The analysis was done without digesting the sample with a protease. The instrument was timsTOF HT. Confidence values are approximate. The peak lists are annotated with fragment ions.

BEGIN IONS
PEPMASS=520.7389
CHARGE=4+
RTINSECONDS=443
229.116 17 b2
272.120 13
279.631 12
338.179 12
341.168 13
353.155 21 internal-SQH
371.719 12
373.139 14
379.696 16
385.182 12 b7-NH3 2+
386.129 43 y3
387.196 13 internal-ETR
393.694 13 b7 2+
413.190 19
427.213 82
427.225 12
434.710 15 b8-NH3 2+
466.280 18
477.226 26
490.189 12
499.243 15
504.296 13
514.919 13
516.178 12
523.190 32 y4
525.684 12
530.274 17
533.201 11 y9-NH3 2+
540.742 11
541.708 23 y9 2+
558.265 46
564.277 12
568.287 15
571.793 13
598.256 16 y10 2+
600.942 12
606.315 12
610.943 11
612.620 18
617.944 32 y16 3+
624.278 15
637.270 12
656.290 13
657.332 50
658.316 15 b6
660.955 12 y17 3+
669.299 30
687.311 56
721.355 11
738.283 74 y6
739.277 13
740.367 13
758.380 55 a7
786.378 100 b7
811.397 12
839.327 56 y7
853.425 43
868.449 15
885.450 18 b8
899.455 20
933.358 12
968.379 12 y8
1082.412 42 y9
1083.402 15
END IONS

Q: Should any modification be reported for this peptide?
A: No, there is none to report.

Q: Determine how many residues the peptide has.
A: The peptide is 18 residues long.

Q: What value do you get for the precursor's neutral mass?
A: 2078.926 Da, the result of (m/z minus 1.00728) times 4.

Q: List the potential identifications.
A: VETRDGQVINETSQHHDD (confident, 99%)

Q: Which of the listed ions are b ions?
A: b2, b6, b7 and b8.

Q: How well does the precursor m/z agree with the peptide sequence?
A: m/z calculated: 520.7386. Resulting error: +0.6 ppm.

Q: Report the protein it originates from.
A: Vimentin (Vim, P20152), residues 447 to 464.

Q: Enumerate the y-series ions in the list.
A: y3, y4, y6, y7, y8, y9, y10, y16 and y17.